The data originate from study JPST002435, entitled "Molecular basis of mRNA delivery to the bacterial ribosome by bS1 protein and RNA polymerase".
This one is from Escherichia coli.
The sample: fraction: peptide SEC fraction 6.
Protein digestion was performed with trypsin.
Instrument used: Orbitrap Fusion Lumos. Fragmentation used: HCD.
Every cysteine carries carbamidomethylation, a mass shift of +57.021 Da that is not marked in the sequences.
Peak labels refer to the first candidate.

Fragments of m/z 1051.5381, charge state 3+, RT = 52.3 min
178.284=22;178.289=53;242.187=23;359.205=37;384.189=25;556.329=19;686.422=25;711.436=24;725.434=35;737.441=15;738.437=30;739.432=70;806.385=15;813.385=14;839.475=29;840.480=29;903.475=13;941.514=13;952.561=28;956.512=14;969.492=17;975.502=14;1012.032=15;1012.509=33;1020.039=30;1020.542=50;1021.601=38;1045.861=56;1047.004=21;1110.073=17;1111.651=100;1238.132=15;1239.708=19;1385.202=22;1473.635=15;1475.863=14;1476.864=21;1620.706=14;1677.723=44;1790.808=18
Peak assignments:
- 384.189: y3
- 806.385: y6
- 1473.635: y12
- 1620.706: y13
- 1677.723: y14
- 1790.808: y15
- 739.432: b6
- 1021.601: b9
- 1475.863: b13
- 738.437: b13++
- 840.480: b15++
- 941.514: b17++
- 1110.073: b20++
- 1238.132: b22++
- 1385.202: b24++
- 711.436: a6
- 1045.861: precursor-NH3+++
- 1476.864: b13 iso1
Proposed peptide: RPLLCVPGKPMLLGFSDSSYQQFFHEV
Chance of being right: 90%
Alternatives: -
Molecular formula: C145H218N36O39S2; Calculated monoisotopic mass: 3151.5623 Da; Explained intensity: 43%; Bond coverage: 11 of 26; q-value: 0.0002; Species: Escherichia coli; Order not fixed by the main ion series: R1-V6, P7-K9, P10-L12, S16-D17, S18-Y20, H25-V27